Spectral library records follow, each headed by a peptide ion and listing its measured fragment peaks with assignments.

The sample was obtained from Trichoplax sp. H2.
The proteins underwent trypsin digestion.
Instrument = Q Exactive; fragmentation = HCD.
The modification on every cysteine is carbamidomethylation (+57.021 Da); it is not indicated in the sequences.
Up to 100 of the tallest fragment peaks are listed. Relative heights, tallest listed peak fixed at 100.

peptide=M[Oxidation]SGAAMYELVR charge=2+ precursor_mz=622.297
86.0918	5
86.0969	100 = immonium L/I
87.0559	3
88.0399	4
96.7570	20
98.0606	3
101.0713	13 = GA-CO internal
102.0551	15 = immonium E
104.0531	14 = immonium M
110.0716	21
114.6262	3
120.0809	67
129.0658	6 = GA internal
129.1023	47
130.0864	13
131.0813	4
132.9397	3
133.0424	3
136.0759	22 = immonium Y
136.0847	3
143.0816	4 = AA internal
143.1177	5
145.0970	5
147.1125	19
159.0916	4
167.4060	3
171.0765	3 = b2-CH4SO
171.1125	4
173.1284	36
175.1189	43 = y1
177.1313	3
185.1643	4
191.0846	4
191.1174	7
196.1440	5
197.1276	7
198.0862	4 = SGA-H2O internal
201.1234	14
207.0797	18 = a2
212.1028	4
214.1542	5
215.1399	23 = EL-CO internal
216.0985	6 = SGA internal
219.1121	19
221.1283	13
224.1379	4
225.1210	3 = EL-H2O internal
226.0827	4
226.1179	5
228.0973	4 = b3-CH4SO
235.0741	42 = b2
243.1336	15 = EL internal
244.1641	6
249.1231	4
254.8323	3
258.1439	3
261.9721	4
267.1136	5
274.1870	5 = y2
292.0948	17 = b3
296.1951	3
324.1282	3
342.2055	3
360.1977	15
363.1323	5 = b4
387.2705	7 = y3
423.0040	5
444.2695	3
516.3153	7 = y4
674.0609	3
679.3732	30 = y5
724.3143	4
751.3310	4
788.3138	5
810.4192	38 = y6
823.3497	5
849.5234	3
881.4554	41 = y7
949.4889	3
952.4909	6 = y8
1009.5077	20 = y9
1010.4980	6
1070.2336	3
Confidence in the match: high, 99%

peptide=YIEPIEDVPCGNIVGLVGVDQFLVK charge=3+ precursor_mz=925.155
200.1379	3
211.1425	5 = PI internal
213.1586	5 = IV internal
228.1689	4 = y2-H2O
243.1322	4 = IE internal
244.0908	7 = DQ internal
246.1795	12 = y2
249.1583	42 = a2
258.0872	9 = PC internal
270.1797	9 = IVG internal
277.1530	28 = b2
315.1116	4 = PCG internal
340.1850	15 = IEP internal
359.2641	10 = y3
384.1305	5
391.1592	7 = DQF internal
401.1575	9
406.1950	26 = b3
411.2575	4
429.1527	45 = PCGN internal
451.2163	3
455.2115	28 = PIED internal
497.2178	6
500.2401	4
502.7901	4 = y9^2
503.2448	4 = b4
504.2438	4 = DQFL internal
506.3305	12 = y4
514.2411	13
515.2363	4
525.2054	6
526.2842	4
542.2365	26 = PCGNI internal
547.2485	3
548.2549	7
554.2782	18 = PIEDV internal
566.2401	4
596.2802	7
603.3085	5
612.7776	4
613.3006	5
616.3339	5 = b5
617.3557	5 = y5-NH3
620.2895	6
624.2755	5
634.3892	17 = y5
641.3011	12 = PCGNIV internal
660.3312	9
665.3102	5
681.2970	13
683.3166	8
694.3118	4
698.3306	7
717.3420	7
728.3356	4
737.3582	7
745.3695	9 = b6
749.4206	21 = y6
750.8502	16
759.4023	7
773.3757	11
783.4114	4
794.3756	3
796.3983	5
808.3990	6
811.4107	7
828.3777	3
830.4286	4
846.3866	5
848.4853	18 = y7
860.3984	10 = b7
879.4293	4
905.5034	100 = y8
907.9903	9 = y17^2
908.4900	11 = y17^2 isotope
910.4740	5
929.5037	3
931.4697	5 = a8
941.4552	5 = b8-H2O
959.4652	53 = b8
980.4816	8
982.4355	7
1004.5734	34 = y9
1028.5654	4
1063.5483	4
1066.5399	4
1075.9946	4
1095.5106	14
1108.5444	4
1117.6633	10 = y10
1132.5422	3
1174.6765	59 = y11
1273.7549	22 = y12
1275.7429	4
1351.6783	5
1387.6068	17 = b12
1500.6899	8 = b13
1501.6713	5
1592.7787	3
1656.7830	4 = b15
Confidence in the match: high, 99%